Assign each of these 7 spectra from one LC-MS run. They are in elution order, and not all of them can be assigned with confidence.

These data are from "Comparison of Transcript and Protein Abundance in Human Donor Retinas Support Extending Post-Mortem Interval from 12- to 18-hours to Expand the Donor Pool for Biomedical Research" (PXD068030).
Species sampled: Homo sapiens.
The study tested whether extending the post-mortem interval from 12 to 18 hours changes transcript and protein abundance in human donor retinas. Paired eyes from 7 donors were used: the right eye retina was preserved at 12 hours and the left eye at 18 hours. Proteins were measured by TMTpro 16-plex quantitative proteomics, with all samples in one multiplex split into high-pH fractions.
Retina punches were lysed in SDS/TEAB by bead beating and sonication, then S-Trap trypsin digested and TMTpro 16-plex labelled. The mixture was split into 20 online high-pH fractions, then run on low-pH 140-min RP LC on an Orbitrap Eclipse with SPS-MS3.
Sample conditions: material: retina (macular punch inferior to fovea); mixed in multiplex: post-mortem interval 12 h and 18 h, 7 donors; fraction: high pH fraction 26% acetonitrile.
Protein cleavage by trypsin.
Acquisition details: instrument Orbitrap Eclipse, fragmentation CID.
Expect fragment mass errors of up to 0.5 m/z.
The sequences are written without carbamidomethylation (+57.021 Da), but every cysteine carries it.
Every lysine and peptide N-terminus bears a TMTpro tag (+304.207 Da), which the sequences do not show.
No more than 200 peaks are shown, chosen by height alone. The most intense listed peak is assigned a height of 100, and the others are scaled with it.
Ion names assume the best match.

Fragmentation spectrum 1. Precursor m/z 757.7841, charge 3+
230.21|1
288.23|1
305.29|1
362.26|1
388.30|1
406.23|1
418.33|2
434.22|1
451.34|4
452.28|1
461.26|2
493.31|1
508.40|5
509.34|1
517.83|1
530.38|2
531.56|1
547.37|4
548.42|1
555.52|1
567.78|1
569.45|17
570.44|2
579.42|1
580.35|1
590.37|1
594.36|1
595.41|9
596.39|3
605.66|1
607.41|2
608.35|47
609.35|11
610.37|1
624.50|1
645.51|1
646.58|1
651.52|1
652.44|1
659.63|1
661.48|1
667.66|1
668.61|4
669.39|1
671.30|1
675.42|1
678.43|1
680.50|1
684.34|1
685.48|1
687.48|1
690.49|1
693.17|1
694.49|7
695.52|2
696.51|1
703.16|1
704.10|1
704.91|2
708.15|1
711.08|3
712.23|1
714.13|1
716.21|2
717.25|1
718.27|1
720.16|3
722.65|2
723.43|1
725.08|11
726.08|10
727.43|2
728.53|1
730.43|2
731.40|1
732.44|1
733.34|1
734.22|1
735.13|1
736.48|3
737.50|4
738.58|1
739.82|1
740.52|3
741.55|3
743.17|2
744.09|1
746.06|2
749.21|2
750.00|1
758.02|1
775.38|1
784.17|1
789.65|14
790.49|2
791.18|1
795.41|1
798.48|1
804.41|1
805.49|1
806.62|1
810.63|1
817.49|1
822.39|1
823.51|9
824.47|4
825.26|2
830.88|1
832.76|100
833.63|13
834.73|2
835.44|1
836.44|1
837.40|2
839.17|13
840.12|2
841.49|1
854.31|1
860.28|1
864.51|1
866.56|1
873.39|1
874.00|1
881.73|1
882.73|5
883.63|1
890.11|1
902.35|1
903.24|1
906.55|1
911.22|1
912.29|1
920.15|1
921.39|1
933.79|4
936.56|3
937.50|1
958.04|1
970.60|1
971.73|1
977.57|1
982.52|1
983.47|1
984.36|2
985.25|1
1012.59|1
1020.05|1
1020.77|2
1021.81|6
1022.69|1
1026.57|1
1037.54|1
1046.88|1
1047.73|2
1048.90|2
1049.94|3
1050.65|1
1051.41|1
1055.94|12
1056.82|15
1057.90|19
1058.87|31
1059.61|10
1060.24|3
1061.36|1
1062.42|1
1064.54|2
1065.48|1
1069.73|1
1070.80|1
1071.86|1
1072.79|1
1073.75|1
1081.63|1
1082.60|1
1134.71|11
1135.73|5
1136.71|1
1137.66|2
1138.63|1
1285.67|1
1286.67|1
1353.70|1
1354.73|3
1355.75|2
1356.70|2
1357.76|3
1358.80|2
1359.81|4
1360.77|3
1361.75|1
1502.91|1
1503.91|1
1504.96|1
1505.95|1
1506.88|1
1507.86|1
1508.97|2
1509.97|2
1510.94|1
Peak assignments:
451.34,y1 +K
508.40,y2 +G
595.41,y3 +S
694.49,y4 +V
823.51,y5 +E
936.56,y6 +I
1134.71,y8 +PT
832.76,y10++ +PK
933.79,y12++ +SD
608.35,b3 +TSD
569.45,b5++ +PK
668.61,b7++ +PT
725.08,b8++ +I
789.65,b9++ +E
839.17,b10++ +V
882.73,b11++ +S
452.28,y1 isotope
509.34,y2 isotope
596.39,y3 isotope
609.35,b3 isotope
695.52,y4 isotope
824.47,y5 isotope
937.50,y6 isotope
1135.73,y8 isotope
Likeliest peptide: TSDPKPTIEVSGK
Conf.: very strong, 99%
Intensity explained: 48%

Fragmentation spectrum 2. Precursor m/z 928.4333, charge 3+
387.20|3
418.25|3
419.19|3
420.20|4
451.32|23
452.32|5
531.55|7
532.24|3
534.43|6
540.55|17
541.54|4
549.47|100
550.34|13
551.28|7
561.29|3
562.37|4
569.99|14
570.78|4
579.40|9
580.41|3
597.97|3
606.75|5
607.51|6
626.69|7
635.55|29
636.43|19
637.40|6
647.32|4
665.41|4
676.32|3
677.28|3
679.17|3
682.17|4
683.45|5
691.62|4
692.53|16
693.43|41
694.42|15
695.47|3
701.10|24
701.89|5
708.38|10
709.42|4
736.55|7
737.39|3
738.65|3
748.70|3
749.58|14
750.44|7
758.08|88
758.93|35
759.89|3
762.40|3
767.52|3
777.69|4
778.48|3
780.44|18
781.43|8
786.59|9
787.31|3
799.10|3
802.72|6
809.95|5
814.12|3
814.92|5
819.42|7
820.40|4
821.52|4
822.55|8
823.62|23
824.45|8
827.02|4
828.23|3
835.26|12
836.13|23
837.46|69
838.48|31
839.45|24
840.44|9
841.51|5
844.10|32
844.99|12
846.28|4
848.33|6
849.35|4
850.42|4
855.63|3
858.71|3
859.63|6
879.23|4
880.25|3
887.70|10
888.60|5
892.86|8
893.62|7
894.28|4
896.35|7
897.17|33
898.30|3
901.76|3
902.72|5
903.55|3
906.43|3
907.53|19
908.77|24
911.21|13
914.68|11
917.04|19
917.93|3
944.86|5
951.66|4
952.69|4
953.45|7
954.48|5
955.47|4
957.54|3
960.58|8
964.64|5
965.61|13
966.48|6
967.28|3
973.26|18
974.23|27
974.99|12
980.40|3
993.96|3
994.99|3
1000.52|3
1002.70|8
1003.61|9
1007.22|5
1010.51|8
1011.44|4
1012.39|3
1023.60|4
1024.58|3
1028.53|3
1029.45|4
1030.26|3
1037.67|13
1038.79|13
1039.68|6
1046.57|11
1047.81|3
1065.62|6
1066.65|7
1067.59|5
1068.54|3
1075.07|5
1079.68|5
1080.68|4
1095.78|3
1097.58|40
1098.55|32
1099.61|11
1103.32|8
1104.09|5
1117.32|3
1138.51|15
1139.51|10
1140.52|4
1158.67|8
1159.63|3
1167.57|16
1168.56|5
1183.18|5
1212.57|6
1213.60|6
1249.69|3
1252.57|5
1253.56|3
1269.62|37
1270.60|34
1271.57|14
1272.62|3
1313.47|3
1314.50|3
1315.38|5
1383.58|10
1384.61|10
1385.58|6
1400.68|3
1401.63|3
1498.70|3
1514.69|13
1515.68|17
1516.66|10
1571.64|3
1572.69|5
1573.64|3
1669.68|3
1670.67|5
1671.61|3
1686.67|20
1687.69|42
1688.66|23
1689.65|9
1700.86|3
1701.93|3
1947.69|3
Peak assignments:
451.32,y1 +K
579.40,y2 +Q
636.43,y3 +G
693.43,y4 +G
780.44,y5 +S
837.46,y6 +G
1000.52,y7 +Y
1097.58,y8 +P
549.47,y8++
1212.57,y9 +D
1269.62,y10 +G
1400.68,y11 +M
701.10,y11++
823.62,y13++ +MN
887.70,y15++ +GA
973.26,y18++ +GGG
1038.79,y19++ +M
420.20,b1 +D
708.38,b3 +MR[+0.9840]
896.35,b5 +MG
953.45,b6 +G
1010.51,b7 +G
1138.51,b9 +GA
569.99,b9++
1383.58,b11 +MN
1571.64,b13 +MG
786.59,b13++
1686.67,b14 +D
844.10,b14++
974.23,b16++ +PY
1002.70,b17++ +G
762.40,y5-H2O
819.42,y6-H2O
635.55,y10++ or b10++
758.08,y12++ or b12++
1514.69,y12 or b12
452.32,y1 isotope
580.41,y2 isotope
637.40,y3 isotope
694.42,y4 isotope
709.42,b3 isotope
781.43,y5 isotope
838.48,y6 isotope
954.48,b6 isotope
1011.44,b7 isotope
1098.55,y8 isotope
1139.51,b9 isotope
1213.60,y9 isotope
1270.60,y10 isotope
1384.61,b11 isotope
1401.63,y11 isotope
Likeliest peptide: DMR[+0.9840]MGGGGAMNMGDPYGSGGQK
Conf.: strong, 90%
Intensity explained: 49%

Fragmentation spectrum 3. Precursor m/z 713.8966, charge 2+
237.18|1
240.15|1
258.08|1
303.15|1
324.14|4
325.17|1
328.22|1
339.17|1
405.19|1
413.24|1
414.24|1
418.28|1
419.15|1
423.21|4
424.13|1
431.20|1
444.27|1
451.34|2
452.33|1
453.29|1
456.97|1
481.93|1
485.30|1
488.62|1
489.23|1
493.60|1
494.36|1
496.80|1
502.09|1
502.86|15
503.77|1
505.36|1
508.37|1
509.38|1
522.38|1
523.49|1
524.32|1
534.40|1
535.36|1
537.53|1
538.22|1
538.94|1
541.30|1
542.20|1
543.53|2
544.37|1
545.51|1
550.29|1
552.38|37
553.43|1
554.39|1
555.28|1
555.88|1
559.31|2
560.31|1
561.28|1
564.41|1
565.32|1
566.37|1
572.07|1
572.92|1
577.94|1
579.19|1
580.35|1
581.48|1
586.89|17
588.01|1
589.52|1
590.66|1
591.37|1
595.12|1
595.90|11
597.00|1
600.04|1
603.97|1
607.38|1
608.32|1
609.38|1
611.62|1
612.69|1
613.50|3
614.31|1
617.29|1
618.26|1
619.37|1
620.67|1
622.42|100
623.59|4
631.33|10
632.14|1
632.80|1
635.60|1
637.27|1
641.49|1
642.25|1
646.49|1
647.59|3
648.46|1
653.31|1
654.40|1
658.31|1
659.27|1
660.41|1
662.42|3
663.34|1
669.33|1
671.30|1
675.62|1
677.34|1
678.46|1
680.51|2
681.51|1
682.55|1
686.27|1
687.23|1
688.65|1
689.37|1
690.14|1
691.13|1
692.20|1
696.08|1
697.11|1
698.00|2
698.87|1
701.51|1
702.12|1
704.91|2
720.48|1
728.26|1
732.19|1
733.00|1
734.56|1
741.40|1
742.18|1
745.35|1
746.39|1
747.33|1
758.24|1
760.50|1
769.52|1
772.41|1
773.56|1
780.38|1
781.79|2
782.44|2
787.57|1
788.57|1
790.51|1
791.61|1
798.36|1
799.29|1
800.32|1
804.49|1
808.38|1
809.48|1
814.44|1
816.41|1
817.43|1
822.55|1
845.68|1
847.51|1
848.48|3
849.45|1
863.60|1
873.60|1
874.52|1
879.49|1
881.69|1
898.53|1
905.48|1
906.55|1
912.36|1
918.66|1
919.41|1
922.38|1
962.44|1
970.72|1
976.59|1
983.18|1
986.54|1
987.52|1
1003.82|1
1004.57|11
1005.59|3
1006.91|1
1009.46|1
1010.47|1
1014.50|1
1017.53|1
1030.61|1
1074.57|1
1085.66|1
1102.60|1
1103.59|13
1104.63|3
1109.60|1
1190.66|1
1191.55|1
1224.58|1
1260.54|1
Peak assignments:
324.14,y3 +SAF
423.21,y4 +V
848.48,b5
1004.57,b7 +GV
1103.59,b8 +V
424.13,y4 isotope
849.45,b5 isotope
1005.59,b7 isotope
1104.63,b8 isotope
Likeliest peptide: LSNTQGVVSAF
Conf.: strong, 90%
Intensity explained: 13%

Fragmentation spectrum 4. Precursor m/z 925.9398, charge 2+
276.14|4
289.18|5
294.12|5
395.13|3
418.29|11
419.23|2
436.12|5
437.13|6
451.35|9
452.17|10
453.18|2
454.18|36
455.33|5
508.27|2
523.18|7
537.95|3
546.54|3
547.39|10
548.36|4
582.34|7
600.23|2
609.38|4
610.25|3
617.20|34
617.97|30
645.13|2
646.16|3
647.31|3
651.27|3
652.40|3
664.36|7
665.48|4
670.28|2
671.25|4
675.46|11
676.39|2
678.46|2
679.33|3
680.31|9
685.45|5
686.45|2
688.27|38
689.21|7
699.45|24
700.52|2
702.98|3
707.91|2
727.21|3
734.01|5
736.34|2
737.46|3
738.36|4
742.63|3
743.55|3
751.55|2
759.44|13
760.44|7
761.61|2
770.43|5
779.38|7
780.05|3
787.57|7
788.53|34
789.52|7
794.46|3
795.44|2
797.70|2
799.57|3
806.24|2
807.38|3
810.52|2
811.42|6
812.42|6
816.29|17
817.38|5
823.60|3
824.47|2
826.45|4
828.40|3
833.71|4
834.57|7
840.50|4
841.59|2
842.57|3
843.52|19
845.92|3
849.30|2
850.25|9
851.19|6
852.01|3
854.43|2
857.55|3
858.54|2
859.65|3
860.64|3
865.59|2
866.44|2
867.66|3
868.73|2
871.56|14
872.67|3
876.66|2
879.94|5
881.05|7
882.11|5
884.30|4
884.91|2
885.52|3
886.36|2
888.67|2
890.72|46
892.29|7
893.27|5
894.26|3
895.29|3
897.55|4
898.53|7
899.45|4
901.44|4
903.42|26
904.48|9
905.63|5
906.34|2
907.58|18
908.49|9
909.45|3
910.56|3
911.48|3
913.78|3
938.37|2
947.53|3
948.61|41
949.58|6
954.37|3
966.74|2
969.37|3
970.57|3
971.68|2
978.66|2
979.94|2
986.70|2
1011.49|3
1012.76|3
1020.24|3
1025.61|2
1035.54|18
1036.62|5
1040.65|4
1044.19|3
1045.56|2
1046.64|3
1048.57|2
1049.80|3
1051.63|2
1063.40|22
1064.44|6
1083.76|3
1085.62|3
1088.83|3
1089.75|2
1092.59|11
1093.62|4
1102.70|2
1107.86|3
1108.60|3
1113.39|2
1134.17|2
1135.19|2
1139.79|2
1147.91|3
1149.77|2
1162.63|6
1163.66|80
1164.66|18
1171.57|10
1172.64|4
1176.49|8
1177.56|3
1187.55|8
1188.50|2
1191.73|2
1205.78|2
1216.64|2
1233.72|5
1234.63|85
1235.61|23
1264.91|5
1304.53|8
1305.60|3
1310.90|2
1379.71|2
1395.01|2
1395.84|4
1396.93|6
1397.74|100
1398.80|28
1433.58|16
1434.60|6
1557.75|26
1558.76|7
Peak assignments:
294.12,y2 +QF
454.18,y3 +C
617.20,y4 +Y
688.27,y5 +A
759.44,y6 +A
816.29,y7 +G
903.42,y8 +S
1063.40,y9 +C
1176.49,y10 +L
1304.53,y11 +Q
1433.58,y12 +E
418.29,b1 +I
547.39,b2 +E
675.46,b3 +Q
788.53,b4 +L
948.61,b5 +C
1035.54,b6 +S
1092.59,b7 +G
1163.66,b8 +A
1234.63,b9 +A
1397.74,b10 +Y
1557.75,b11 +C
276.14,y2-H2O
600.23,y4-NH3
670.28,y5-H2O
770.43,b4-H2O
1216.64,b9-H2O
1379.71,b10-H2O
419.23,b1 isotope
455.33,y3 isotope
548.36,b2 isotope
676.39,b3 isotope
689.21,y5 isotope
789.52,b4 isotope
817.38,y7 isotope
904.48,y8 isotope
949.58,b5 isotope
1036.62,b6 isotope
1064.44,y9 isotope
1093.62,b7 isotope
1164.66,b8 isotope
1177.56,y10 isotope
1235.61,b9 isotope
1305.60,y11 isotope
1398.80,b10 isotope
1434.60,y12 isotope
1558.76,b11 isotope
Likeliest peptide: IEQLCSGAAYCQF
Conf.: very strong, 99%
Intensity explained: 54%

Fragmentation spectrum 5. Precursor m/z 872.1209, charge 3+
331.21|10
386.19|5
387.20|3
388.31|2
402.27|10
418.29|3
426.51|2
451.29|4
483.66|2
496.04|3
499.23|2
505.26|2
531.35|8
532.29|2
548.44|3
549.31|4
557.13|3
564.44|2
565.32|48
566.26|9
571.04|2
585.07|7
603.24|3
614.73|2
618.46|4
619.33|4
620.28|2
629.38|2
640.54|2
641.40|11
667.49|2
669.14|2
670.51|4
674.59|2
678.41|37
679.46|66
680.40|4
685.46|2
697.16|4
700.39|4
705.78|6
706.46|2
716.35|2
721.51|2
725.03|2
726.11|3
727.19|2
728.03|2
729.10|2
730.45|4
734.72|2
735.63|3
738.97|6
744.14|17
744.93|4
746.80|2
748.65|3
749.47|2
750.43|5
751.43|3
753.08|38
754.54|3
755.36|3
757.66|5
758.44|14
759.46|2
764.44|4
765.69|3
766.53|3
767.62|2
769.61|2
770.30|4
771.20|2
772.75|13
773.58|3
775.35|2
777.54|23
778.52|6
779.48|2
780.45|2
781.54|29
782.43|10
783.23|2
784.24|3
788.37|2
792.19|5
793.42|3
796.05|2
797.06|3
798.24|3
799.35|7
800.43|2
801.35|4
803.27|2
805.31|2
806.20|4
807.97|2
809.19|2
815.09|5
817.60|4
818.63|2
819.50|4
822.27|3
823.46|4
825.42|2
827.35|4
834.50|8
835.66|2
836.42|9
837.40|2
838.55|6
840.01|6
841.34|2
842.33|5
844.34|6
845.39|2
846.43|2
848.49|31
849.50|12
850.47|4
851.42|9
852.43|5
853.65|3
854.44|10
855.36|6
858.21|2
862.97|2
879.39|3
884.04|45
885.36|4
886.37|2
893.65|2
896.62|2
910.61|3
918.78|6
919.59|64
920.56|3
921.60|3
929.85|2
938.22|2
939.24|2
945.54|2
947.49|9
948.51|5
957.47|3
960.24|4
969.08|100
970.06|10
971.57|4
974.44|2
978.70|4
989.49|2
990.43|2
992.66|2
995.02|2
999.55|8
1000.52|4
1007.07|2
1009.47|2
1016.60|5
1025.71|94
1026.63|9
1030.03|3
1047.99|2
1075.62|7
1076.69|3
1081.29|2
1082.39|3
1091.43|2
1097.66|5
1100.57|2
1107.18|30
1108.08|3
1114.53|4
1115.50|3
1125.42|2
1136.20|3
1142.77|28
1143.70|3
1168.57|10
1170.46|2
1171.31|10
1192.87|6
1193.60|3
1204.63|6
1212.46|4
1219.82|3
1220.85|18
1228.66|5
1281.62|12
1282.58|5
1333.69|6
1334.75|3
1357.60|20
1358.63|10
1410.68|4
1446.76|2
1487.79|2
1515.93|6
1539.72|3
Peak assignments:
331.21,y3 +GVR
402.27,y4 +A
565.32,y5 +Y
678.41,y6 +I
777.54,y7 +V
848.49,y8 +A
947.49,y9 +V
1075.62,y10 +Q
1204.63,y11 +E
1333.69,y12 +E
1446.76,y13 +I
1168.57,b8
1281.62,b9 +I
641.40,b9++
1410.68,b10 +E
1539.72,b11 +E
884.04,b13++ +QV
919.59,b14++ +A
969.08,b15++ +V
1025.71,b16++ +I
1107.18,b17++ +Y
1142.77,b18++ +A
1171.31,b19++ +G
1220.85,b20++ +V
851.42,b5-H2O
566.26,y5 isotope
778.52,y7 isotope
849.50,y8 isotope
1076.69,y10 isotope
1282.58,b9 isotope
1334.75,y12 isotope
Likeliest peptide: Q[+0.9840]GQYSPMAIEEQVAVIYAGVR
Conf.: weak, 60%
Alternative assignments: QGQ[+0.9840]YSPMAIEEQVAVIYAGVR (very weak, 30%)
These differ only in where the modification sits.

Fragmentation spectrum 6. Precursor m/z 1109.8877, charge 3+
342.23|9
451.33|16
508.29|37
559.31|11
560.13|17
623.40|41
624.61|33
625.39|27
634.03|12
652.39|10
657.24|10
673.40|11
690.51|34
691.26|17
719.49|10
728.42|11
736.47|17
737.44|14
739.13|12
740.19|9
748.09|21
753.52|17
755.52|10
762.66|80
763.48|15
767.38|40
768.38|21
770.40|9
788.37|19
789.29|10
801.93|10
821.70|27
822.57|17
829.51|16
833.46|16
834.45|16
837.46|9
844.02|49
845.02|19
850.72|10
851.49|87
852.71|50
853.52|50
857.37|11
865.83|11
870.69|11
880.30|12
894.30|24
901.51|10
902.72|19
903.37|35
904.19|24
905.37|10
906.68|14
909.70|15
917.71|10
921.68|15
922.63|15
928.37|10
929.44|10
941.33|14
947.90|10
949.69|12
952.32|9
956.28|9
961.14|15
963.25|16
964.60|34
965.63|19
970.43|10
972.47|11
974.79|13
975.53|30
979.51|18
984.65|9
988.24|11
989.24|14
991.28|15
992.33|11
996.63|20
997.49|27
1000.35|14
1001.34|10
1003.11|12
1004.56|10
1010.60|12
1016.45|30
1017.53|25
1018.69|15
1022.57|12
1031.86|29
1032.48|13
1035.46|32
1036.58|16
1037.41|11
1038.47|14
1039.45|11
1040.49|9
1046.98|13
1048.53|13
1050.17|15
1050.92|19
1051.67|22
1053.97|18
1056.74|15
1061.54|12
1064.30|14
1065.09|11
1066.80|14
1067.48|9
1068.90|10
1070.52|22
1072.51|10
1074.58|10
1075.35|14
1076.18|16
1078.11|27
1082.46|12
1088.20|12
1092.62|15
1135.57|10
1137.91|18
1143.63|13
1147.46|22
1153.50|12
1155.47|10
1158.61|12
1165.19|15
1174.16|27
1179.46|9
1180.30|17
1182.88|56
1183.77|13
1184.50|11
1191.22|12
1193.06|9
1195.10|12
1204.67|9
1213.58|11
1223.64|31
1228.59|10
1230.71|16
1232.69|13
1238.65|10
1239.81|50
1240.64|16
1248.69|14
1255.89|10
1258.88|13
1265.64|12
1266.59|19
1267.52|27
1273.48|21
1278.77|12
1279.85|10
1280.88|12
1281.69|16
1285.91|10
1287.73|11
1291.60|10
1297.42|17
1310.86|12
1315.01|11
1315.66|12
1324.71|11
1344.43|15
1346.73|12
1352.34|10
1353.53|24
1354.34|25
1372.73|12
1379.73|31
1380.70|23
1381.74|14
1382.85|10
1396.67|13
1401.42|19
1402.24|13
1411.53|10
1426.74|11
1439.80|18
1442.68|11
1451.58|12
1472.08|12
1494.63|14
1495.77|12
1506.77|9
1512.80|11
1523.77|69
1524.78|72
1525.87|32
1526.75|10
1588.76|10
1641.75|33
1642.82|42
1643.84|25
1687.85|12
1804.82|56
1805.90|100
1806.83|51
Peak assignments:
451.33,y1 +K
508.29,y2 +G
623.40,y3 +N[+0.9840]
736.47,y4 +L
851.49,y5 +D
964.60,y6 +I
1035.46,y7 +A
1426.74,y10 +EDF
1523.77,y11 +P
762.66,y11++
844.02,y12++ +Y
1088.20,y16++
1232.69,y19++ +DSS
652.39,b3 +LM[+15.9949]S
767.38,b4 +D
979.51,b6 +PD
1153.50,b8 +SS
1266.59,b9 +I
1379.73,b10 +I
690.51,b10++
1494.63,b11 +D
1641.75,b12 +F
1804.82,b13 +Y
903.37,b13++
833.46,y5-H2O
834.45,y5-NH3
1506.77,y11-NH3
768.38,b4 isotope
965.63,y6 isotope
1036.58,y7 isotope
1380.70,b10 isotope
1495.77,b11 isotope
1524.78,y11 isotope
1642.82,b12 isotope
Likeliest peptide: LM[+15.9949]SDPDSSIIDFYPEDFAIDLN[+0.9840]GK
Conf.: very strong, 98%
Intensity explained: 28%

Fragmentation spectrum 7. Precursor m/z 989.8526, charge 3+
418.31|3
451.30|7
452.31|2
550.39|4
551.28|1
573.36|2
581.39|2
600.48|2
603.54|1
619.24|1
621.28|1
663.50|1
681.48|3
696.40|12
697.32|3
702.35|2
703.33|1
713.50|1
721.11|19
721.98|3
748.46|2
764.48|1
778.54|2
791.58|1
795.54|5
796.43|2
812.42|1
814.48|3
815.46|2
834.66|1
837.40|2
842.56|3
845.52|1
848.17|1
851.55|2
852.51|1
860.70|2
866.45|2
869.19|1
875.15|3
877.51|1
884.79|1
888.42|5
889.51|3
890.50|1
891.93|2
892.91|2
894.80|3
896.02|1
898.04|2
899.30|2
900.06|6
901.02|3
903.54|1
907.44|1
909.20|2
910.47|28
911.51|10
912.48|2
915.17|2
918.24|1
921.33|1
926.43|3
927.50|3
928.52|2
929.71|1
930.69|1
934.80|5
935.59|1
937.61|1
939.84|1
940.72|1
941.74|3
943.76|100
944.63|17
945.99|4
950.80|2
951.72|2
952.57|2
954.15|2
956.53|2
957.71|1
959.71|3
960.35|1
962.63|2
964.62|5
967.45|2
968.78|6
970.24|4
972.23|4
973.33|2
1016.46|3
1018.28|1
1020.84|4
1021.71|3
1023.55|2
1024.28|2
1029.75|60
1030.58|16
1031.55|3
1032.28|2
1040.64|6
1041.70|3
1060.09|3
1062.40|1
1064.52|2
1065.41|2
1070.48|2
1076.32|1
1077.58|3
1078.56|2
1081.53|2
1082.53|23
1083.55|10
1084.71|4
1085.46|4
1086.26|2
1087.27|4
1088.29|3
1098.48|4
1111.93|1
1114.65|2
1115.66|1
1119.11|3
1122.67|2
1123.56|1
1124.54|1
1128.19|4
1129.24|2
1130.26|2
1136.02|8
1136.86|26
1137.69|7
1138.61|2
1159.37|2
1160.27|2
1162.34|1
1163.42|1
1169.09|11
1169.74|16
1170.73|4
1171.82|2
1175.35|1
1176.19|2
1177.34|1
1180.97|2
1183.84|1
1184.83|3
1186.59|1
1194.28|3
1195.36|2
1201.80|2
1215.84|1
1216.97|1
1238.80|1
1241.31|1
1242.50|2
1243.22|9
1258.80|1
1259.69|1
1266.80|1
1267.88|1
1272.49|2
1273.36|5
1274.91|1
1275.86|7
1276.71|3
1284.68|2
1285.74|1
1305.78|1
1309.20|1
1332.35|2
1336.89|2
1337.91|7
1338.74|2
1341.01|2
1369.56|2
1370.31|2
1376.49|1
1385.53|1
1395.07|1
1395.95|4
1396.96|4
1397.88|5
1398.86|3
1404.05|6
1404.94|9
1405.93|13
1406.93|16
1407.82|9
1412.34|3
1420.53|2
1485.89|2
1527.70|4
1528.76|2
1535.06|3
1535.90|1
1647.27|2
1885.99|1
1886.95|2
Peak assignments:
814.48,y7
927.50,y8 +L
1040.64,y9 +L
1169.74,y10 +E
721.11,y12++ +RD
915.17,y15++ +CID
943.76,y16++ +G
1029.75,y18++ +GN[+0.9840]
1087.27,y19++ +D
1136.86,y20++ +V
1194.28,y21++ +D
1275.86,y22++ +Y
418.31,b1 +L
581.39,b2 +Y
696.40,b3 +D
795.54,b4 +V
910.47,b5 +D
967.45,b6 +G
1082.53,b7 +N[+0.9840]
1527.70,b11
842.56,b12++ +R
900.06,b13++ +D
964.62,b14++ +E
1077.58,b16++ +LL
697.32,b3 isotope
796.43,b4 isotope
815.46,y7 isotope
911.51,b5 isotope
928.52,y8 isotope
1041.70,y9 isotope
1083.55,b7 isotope
1170.73,y10 isotope
1528.76,b11 isotope
Likeliest peptide: LYDVDGN[+0.9840]GCIDRDELLTIIQAIR
Conf.: very strong, 98%
Intensity explained: 46%